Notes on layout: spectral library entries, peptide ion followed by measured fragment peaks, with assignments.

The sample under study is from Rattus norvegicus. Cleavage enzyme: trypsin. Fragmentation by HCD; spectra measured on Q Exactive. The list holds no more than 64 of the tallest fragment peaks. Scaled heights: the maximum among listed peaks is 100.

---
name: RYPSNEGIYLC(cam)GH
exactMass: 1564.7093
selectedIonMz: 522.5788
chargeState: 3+
peaks:
  143.118: 8
  147.113: 21
  156.077: 23  # y1
  157.133: 55
  158.092: 17
  159.092: 6
  169.097: 7
  171.113: 5
  175.119: 100
  185.128: 21
  186.124: 9
  187.072: 9  # y3²⁺
  187.108: 9
  197.130: 6
  201.124: 6
  204.135: 13
  213.101: 14  # y2
  215.102: 17
  215.139: 5
  226.156: 8
  229.130: 54
  242.150: 5
  244.165: 19
  246.156: 9
  249.160: 32
  277.155: 35
  286.141: 15
  313.186: 6
  317.218: 6
  320.173: 10  # b2
  333.192: 12
  342.214: 10
  348.192: 10
  373.129: 20  # y3
  466.761: 5
  480.278: 5
  486.216: 9  # y4
  487.266: 9
  501.340: 6
  504.275: 6
  505.278: 38
  530.292: 9
  531.294: 16
  571.324: 6
  600.308: 8
  618.308: 15  # b5
  644.382: 15
  645.380: 17
  649.275: 23  # y5
  668.413: 6
  674.361: 9
  729.284: 8
  747.336: 7  # b6
  758.458: 7
  787.331: 5  # b7-NH3
  804.359: 26  # b7
  819.388: 6  # y7
  829.502: 10
  845.442: 5
  860.423: 44
  889.454: 10  # a8
  917.441: 7  # b8
  944.524: 10
  1009.487: 6
Chance of being right: 0.99

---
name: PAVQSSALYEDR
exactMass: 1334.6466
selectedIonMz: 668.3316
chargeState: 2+
peaks:
  141.102: 41  # a2
  141.113: 3
  143.118: 5  # internal-AV-CO
  147.113: 4
  148.443: 2
  158.093: 3  # y1-NH3
  169.097: 100  # b2
  171.113: 4  # internal-AV
  175.119: 27  # y1
  183.077: 2
  198.087: 2
  200.139: 2  # internal-VQ-CO
  211.108: 4
  211.146: 2
  213.002: 2
  215.138: 2
  218.150: 2
  225.099: 2
  228.134: 8  # internal-VQ
  240.171: 4  # a3
  243.135: 2
  268.166: 31  # b3
  285.193: 6
  290.145: 10  # y2
  297.157: 3
  299.174: 2
  300.805: 4
  302.320: 2
  324.228: 3
  327.166: 2
  338.172: 3
  351.204: 2
  357.138: 2
  360.032: 3
  368.229: 3  # a4
  396.224: 10  # b4
  400.230: 17
  419.188: 3  # y3
  448.228: 4
  476.227: 4
  531.291: 3
  582.250: 12  # y4
  640.371: 2
  650.313: 2
  651.419: 3
  652.677: 2
  695.334: 10  # y5
  766.368: 11  # y6
  853.405: 23  # y7
  859.425: 12
  903.405: 2
  922.428: 5  # y8-H2O
  923.419: 2  # y8-NH3
  929.524: 2
  940.433: 55  # y8
  1050.473: 3  # y9-H2O
  1051.470: 17  # y9-NH3
  1068.496: 48  # y9
  1167.561: 29  # y10
  1221.563: 2  # y11-NH3
  1238.602: 16  # y11
Chance of being right: 0.99

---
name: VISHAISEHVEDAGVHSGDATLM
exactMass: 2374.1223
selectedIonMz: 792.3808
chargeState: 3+
peaks:
  147.113: 10
  159.091: 21
  166.054: 12
  175.119: 17
  180.102: 20
  185.165: 65  # a2
  201.123: 11
  213.160: 27  # b2
  219.149: 10
  225.099: 23
  272.172: 11
  296.135: 14  # internal-SHA
  371.239: 29
  385.150: 12
  412.734: 10
  437.257: 16  # b4
  487.756: 38  # b9²⁺
  508.287: 33  # b5
  537.289: 16  # b10²⁺
  551.223: 12
  612.383: 19
  621.369: 26  # b6
  628.281: 12
  647.641: 19
  671.319: 17
  671.655: 29
  690.333: 10
  699.000: 51
  699.332: 72
  705.005: 16
  727.402: 13
  778.352: 12
  819.434: 11  # b8-H2O
  824.463: 65
  837.447: 21  # b8
  838.429: 11
  863.434: 10
  864.434: 14
  888.965: 14
  938.490: 10
  941.923: 20
  965.478: 13
  966.483: 13
  970.958: 19  # b19²⁺
  974.500: 15  # b9
  998.459: 11
  1006.474: 22  # b20²⁺
  1022.411: 17
  1034.988: 12
  1035.485: 17
  1047.997: 47  # b21-H2O²⁺
  1048.496: 100  # b21-H2O²⁺ isotope
  1057.003: 26  # b21²⁺
  1067.467: 13
  1073.566: 11  # b10
  1104.522: 10  # b22-H2O²⁺
  1105.041: 13
  1105.500: 13
  1113.543: 12  # b22²⁺
  1121.484: 10
  1150.604: 11
  1317.636: 21  # b12
  1474.631: 10
  1544.763: 18  # b15
Chance of being right: 0.99